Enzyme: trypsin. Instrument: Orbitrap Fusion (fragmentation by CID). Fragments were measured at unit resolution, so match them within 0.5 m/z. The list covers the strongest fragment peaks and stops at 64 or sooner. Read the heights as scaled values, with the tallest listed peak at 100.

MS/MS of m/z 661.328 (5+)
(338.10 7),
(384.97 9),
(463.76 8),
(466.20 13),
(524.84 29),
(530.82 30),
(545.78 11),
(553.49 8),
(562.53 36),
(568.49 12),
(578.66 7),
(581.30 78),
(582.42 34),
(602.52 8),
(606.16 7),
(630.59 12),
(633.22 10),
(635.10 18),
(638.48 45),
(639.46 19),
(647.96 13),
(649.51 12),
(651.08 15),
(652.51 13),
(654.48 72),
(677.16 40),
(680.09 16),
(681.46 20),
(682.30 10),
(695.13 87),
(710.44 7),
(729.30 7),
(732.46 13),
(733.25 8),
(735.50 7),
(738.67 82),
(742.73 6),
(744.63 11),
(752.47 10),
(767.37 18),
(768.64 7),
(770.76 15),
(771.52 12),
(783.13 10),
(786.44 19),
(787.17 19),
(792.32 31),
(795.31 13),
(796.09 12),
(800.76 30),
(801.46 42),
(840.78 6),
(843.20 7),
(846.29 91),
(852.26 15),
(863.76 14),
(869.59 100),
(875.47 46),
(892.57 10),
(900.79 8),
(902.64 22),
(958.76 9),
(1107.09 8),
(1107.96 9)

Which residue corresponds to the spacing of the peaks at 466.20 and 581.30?
A residue mass of 115.03, that of aspartate (D), matches the observed gap of 115.10.

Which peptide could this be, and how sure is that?
(tmt)-ANDHQGFYLLNSIIEHMPPESVDQYR, confident, 99%

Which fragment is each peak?
338.10 is y2, 466.20 is y3, 545.78 is y9^2, 581.30 is y4, 582.42 is y4 isotope, 638.48 is b9^2, 680.09 is y11^2 or y5, 695.13 is b10^2 or b16^3, 738.67 is b17^3, 744.63 is y12^2, 767.37 is y6, 795.31 is b5, 800.76 is y13^2, 846.29 is b20^3, 852.26 is b13^2 or b6, 875.47 is b21^3, 900.79 is y15^2, 1107.09 is b17^2

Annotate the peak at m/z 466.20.
The signal at m/z 466.20 corresponds to y3, namely the last 3 residues (QYR), charge 1+.

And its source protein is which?
Exportin-2 (CSE1L, P55060), residues 742 to 767.